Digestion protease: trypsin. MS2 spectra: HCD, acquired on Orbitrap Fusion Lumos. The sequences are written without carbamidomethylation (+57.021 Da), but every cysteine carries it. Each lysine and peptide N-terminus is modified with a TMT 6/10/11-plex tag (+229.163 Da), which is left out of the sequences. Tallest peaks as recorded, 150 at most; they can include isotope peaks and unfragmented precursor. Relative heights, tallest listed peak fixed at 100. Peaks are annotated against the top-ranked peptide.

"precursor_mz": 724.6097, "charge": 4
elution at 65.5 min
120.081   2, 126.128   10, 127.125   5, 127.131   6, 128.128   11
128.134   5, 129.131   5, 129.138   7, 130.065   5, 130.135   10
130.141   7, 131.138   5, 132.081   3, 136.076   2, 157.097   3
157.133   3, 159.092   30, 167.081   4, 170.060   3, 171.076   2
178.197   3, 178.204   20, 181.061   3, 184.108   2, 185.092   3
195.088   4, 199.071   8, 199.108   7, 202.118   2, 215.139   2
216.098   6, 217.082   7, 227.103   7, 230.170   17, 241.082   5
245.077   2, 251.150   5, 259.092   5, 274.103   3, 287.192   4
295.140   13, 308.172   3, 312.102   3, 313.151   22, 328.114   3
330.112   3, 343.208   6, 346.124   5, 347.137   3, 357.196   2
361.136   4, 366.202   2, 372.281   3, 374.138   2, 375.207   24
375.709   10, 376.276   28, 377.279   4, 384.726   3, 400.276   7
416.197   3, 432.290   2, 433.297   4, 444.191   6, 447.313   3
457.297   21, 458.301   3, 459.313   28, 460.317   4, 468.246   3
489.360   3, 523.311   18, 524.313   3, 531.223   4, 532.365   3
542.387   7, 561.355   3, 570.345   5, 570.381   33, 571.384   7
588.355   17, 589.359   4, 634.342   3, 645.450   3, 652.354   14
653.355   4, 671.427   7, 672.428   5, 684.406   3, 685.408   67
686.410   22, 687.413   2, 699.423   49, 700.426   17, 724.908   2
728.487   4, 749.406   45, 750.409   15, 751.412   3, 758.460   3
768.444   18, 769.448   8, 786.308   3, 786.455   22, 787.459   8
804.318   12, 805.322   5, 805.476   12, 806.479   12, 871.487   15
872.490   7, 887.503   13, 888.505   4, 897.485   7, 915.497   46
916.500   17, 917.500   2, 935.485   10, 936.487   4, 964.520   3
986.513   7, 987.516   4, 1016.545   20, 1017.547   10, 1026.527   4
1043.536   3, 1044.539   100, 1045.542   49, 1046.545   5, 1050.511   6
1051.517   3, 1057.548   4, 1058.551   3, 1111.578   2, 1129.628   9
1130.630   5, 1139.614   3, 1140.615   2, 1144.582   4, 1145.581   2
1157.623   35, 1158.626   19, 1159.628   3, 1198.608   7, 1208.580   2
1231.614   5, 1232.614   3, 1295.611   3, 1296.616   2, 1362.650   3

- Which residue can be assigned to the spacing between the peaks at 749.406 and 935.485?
  Between the peaks lies a gap of 186.079, matching tryptophan (W), for which the residue mass is 186.079.

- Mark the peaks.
  126.128 (reporter ion), 127.125 (reporter ion), 127.131 (reporter ion), 128.128 (reporter ion), 128.134 (reporter ion), 129.131 (reporter ion), 129.138 (reporter ion), 130.135 (reporter ion), 130.141 (reporter ion), 131.138 (reporter ion), 157.097 (internal-PS-CO), 159.092 (W immonium), 167.081 (internal-PS-H2O), 185.092 (internal-PS), 199.071 (internal-ES-H2O), 199.108 (internal-PE-CO), 216.098 (internal-SQ), 217.082 (internal-ES), 227.103 (internal-PE), 230.170 (tag ion), 241.082 (internal-EE-H2O), 259.092 (internal-EE), 274.103 (internal-SAD), 287.192 (b1), 295.140 (internal-PSQ-H2O), 313.151 (internal-PSQ), 328.114 (internal-ESE-H2O), 343.208 (y4-CH4SO²⁺), 346.124 (internal-ESE), 347.137 (internal-SQM), 361.136 (internal-SSAD), 366.202 (y4-H2O²⁺), 372.281 (a2), 374.138 (internal-PEM[Oxidation]), 375.207 (y4²⁺), 375.709 (y4²⁺ iso1), 376.276 (y1), 377.279 (y1 iso1), 400.276 (b2), 444.191 (internal-PSQM), 457.297 (b3), 458.301 (b3 iso1), 459.313 (y2-CH4SO), 460.317 (y2-CH4SO iso1), 468.246 (y5²⁺), 523.311 (y2), 524.313 (y2 iso1), 531.223 (internal-PSQMS), 542.387 (a4), 570.381 (b4), 571.384 (b4 iso1), 588.355 (y3-CH4SO), 589.359 (y3-CH4SO iso1), 634.342 (y3-H2O), 652.354 (y3), 653.355 (y3 iso1), 671.427 (a5), 672.428 (a5 iso1), 685.408 (y4-CH4SO), 686.410 (y4-CH4SO iso1), 687.413 (y4-CH4SO iso2), 699.423 (b5), 700.426 (b5 iso1), 749.406 (y4), 750.409 (y4 iso1), 751.412 (y4 iso2), 758.460 (a6), 768.444 (b6-H2O), 769.448 (b6-H2O iso1), 786.455 (b6), 787.459 (b6 iso1), 871.487 (y5-CH4SO), 872.490 (y5-CH4SO iso1), 887.503 (a7), 888.505 (a7 iso1), 897.485 (b7-H2O), 915.497 (b7), 916.500 (b7 iso1), 917.500 (b7 iso2), 935.485 (y5), 936.487 (y5 iso1), 986.513 (y6-CH4SO), 987.516 (y6-CH4SO iso1), 1016.545 (a8), 1017.547 (a8 iso1), 1026.527 (b8-H2O), 1044.539 (b8), 1045.542 (b8 iso1), 1046.545 (b8 iso2), 1050.511 (y6), 1051.517 (y6 iso1), 1057.548 (y7-CH4SO), 1058.551 (y7-CH4SO iso1), 1129.628 (a9), 1130.630 (a9 iso1), 1139.614 (b9-H2O), 1140.615 (b9-H2O iso1), 1144.582 (y8-CH4SO), 1145.581 (y8-CH4SO iso1), 1157.623 (b9), 1158.626 (b9 iso1), 1159.628 (b9 iso2), 1208.580 (y8), 1231.614 (y9-CH4SO), 1232.614 (y9-CH4SO iso1), 1295.611 (y9), 1296.616 (y9 iso1), 1362.650 (y10-CH4SO)

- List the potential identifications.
  1. GLGLESEELPSQMSSADWPEM[Oxidation]K: 0.99

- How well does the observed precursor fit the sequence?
  The theoretical value, m/z 724.6094, yields a relative error of +0.5 ppm.